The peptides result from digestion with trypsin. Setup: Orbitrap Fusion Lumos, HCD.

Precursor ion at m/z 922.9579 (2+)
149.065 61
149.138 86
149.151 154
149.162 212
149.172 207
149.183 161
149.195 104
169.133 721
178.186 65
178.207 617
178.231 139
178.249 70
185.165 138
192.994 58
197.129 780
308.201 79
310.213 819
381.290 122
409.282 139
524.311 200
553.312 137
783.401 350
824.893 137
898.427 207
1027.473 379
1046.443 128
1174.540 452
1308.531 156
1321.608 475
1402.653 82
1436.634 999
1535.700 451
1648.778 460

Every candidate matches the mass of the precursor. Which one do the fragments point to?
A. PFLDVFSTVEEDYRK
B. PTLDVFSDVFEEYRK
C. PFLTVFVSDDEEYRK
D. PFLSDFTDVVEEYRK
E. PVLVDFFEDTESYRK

E, which is PVLVDFFEDTESYRK.

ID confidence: confident
Peak identities: 169.133 is a2, 197.129 is b2, 310.213 is b3, 381.290 is a4, 409.282 is b4, 524.311 is b5, 553.312 is y4, 783.401 is y6, 824.893 is y13^2, 898.427 is y7, 1027.473 is y8, 1174.540 is y9, 1321.608 is y10, 1436.634 is y11, 1535.700 is y12, 1648.778 is y13